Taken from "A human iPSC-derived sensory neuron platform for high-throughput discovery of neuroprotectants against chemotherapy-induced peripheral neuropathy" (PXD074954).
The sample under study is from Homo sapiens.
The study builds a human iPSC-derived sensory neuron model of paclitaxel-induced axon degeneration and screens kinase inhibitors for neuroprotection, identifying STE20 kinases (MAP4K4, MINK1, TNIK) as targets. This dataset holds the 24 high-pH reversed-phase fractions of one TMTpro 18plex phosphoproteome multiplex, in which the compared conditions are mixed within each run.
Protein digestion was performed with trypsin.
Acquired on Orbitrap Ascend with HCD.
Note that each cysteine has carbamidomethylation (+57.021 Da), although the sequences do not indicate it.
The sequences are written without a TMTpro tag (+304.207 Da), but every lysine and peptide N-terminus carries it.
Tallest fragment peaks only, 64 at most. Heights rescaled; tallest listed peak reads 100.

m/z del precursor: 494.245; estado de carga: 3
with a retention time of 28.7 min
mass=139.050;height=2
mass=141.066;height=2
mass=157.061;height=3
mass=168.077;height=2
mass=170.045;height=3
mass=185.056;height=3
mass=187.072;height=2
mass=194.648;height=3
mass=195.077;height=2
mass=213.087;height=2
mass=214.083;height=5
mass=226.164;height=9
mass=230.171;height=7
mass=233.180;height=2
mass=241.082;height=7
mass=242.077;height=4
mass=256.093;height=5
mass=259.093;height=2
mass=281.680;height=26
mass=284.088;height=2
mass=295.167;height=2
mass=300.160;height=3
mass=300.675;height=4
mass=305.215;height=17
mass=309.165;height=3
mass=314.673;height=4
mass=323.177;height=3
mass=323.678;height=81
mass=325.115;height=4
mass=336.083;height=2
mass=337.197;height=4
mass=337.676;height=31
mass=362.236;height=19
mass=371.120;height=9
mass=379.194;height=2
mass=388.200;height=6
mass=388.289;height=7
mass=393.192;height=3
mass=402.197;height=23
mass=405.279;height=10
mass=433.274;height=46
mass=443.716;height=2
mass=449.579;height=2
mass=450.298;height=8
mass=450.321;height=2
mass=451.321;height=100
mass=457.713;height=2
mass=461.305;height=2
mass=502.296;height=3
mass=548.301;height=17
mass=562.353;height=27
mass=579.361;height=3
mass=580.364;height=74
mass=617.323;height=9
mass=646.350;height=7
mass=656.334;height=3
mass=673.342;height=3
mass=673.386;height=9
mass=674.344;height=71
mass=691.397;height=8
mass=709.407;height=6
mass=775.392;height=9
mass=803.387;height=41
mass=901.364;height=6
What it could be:
1. GADS[Phospho]GEEK	firm
Chemical formula: C46[13C]14H100N11[15N]4O25P; Matched intensity: 63%; Backbone bonds with an ion: 6 of 7; Protein match: Protein PBDC1 (PBDC1, Q9BVG4); Protein positions: 194-201; Measured neutral mass: 1479.713 Da
Peak annotations: internal-AD = 187.072, y1++ = 226.164, internal-EE-H2O = 241.082, internal-EE = 259.093, y2-H2O++ = 281.680, tag ion = 305.215, b1 = 362.236, a2 = 405.279, b2 = 433.274, y1 = 451.321, b3 = 548.301, y2-H2O = 562.353, y2 = 580.364, b4-H3PO4 = 617.323, b5-H3PO4 = 674.344, y3-H2O = 691.397, y3 = 709.407, b6-H3PO4 = 803.387, b6 = 901.364